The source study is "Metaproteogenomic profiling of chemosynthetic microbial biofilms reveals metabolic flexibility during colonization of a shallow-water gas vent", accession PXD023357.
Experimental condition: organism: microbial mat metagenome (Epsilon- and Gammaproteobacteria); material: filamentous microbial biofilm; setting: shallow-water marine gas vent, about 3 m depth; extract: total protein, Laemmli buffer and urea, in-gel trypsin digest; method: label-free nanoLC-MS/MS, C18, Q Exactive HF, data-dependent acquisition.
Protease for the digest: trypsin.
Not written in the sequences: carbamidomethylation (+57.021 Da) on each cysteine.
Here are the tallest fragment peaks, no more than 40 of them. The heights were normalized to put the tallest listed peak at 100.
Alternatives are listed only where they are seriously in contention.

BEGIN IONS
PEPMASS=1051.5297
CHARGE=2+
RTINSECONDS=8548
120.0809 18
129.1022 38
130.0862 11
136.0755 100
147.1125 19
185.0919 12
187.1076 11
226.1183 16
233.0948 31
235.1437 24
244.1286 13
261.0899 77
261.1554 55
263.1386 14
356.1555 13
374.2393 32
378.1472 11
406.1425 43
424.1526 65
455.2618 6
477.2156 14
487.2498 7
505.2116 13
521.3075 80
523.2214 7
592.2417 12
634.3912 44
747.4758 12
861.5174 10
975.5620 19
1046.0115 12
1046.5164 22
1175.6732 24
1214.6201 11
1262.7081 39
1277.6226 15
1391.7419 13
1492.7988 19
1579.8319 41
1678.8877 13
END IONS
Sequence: EMYVSTESSLNNIIFLNK, 0.99
Modifications: none | Monoisotopic mass: 2101.0402 Da | Precursor mass error: +2.2 ppm | Intensity explained: 87% | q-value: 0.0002 | Measured neutral mass: 2101.045 Da | Stretches of unproven order: E1-M2, S9-L10
Annotation: 136.0755 -> Imm-Y; 521.3075 -> y4; 261.0899 -> b2; 424.1526 -> b3; 261.1554 -> y2; 634.3912 -> y5; 406.1425 -> b3-H2O; 1579.8319 -> y14; 1262.7081 -> y11; 129.1022 -> y1-H2O; 374.2393 -> y3; 233.0948 -> a2; 235.1437 -> internal YV-CO; 1175.6732 -> y10; 1492.7988 -> y13; 147.1125 -> y1; 975.5620 -> y8; 120.0809 -> Imm-F; 263.1386 -> internal YV; 505.2116 -> b4-H2O; 1391.7419 -> y12; 244.1286 -> y2-NH3; 1678.8877 -> y15; 747.4758 -> y6; 592.2417 -> b5-H2O; 187.1076 -> internal VS; 130.0862 -> y1-NH3; 861.5174 -> y7; 523.2214 -> b4; 455.2618 -> internal LNNI